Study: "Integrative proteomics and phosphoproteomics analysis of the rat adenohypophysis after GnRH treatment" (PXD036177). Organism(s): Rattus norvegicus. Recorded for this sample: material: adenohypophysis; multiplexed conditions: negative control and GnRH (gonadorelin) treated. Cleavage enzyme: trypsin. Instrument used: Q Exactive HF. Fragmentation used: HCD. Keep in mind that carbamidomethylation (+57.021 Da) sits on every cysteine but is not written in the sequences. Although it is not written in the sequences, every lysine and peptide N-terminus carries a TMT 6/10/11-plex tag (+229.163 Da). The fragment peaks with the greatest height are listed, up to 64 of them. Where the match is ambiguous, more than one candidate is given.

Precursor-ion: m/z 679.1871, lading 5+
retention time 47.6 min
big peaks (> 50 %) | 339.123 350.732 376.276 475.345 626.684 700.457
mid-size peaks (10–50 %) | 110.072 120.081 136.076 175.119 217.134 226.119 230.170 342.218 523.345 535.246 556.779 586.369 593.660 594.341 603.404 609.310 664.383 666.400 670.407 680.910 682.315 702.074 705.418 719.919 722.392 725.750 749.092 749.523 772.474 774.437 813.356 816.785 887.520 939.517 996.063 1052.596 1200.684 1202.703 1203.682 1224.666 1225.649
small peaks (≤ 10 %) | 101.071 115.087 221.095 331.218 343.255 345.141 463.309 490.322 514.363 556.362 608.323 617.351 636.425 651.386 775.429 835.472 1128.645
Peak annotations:
376.276,y1
475.345,y2
603.404,y3
700.457,y4
350.732,y4++
556.362,b3
719.919,b8++
593.660,b11+++
939.517,b12++
626.684,b12+++
996.063,b13++
664.383,b13+++
1052.596,b14++
702.074,b14+++
725.750,b15+++
1224.666,b18++
816.785,b18+++
586.369,y3-NH3
342.218,y4-NH3++
226.119,int PQ
345.141,int ASAD
101.071,imm. Q
110.072,imm. H
120.081,imm. F
230.170,cleaved tag
Top hit: NIVHCDLKPENVLLASADPFPQVK
Assignment confidence: 99%
Also possible: n/a
Mods: only the fixed ones; Formula: C145[13C]12H254N35[15N]3O42S; Calculated mass: 3390.8942 Da; Precursor mass error: +1.4 ppm
Probable co-eluting peptide: TYDLLFK, charge 2, m/z 679.41; its peaks: y2 523.345, b3 609.310, y3 636.425, b4 722.392, b5 835.472